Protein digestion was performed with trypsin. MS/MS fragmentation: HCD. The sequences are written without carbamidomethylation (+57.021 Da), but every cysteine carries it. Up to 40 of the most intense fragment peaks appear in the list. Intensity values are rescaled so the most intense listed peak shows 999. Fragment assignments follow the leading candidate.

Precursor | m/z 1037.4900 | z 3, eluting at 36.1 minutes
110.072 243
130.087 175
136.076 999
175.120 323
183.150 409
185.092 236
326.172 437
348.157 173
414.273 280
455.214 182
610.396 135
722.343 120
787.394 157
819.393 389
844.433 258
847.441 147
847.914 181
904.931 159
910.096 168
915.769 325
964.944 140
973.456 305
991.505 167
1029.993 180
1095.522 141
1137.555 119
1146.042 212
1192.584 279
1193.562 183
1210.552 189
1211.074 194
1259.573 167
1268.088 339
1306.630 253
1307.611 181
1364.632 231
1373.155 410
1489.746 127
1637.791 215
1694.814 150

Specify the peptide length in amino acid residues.
Residues: 27.

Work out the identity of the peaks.
136.076 (imm Y); 326.172 (int(PID)); 1373.155 (y24(2+)); 819.393 (y14(2+)); 1268.088 (y22(2+)); 915.769 (y24(3+)); 175.120 (y1); 973.456 (y17(2+)); 1192.584 (y10); 844.433 (y7); 1306.630 (y11); 110.072 (imm H); 185.092 (b2-H2O); 1364.632 (y24-NH3(2+)); 1637.791 (y14); 1146.042 (y20(2+)); 1210.552 (y21(2+)); 455.214 (int(PIDE)); 847.914 (y15(2+)); 1029.993 (y18(2+)); 348.157 (b3-H2O); 991.505 (y8); 1259.573 (y22-NH3(2+)); 904.931 (y16(2+)); 1694.814 (y15); 1095.522 (y19(2+)); 964.944 (y17-NH3(2+)); 722.343 (y12(2+))

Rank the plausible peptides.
{"TTYPIDETMIHNGPPHNSNFGYSYAKR": "99%"}